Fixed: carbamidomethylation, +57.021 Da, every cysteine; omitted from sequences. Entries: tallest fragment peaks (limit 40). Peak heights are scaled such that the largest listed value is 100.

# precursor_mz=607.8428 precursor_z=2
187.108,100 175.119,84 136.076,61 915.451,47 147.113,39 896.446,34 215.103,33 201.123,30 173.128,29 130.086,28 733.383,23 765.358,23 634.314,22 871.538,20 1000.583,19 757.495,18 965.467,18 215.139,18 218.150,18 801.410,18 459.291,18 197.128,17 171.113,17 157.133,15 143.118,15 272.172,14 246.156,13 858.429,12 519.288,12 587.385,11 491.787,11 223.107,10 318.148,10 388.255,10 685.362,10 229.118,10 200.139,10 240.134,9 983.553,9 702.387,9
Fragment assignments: y1 at 147.11; y2 at 218.15; y4 at 388.26; y5 at 459.29; y6 at 587.39; y8 at 757.50; y9 at 871.54; y10 at 1000.58; b2 at 215.10; y1-NH3 at 130.09; y2-H2O at 200.14; y2-NH3 at 201.12; y10-NH3 at 983.55; y10-H2O²⁺ at 491.79; a2 at 187.11
Top candidate: DVENGLKAGLAK - confident, 99%
Chemical formula: C52H91N15O18
Calculated mass: 1213.6667 Da
Precursor error: +3.6 ppm
Intensity explained: 40%
Bond coverage: 8 of 11
Observed mass: 1213.671 Da
Order taken from the database: D1-V2, G5-L6, G9-L10

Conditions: Digestion of the proteins employed trypsin. Data acquired on Q Exactive.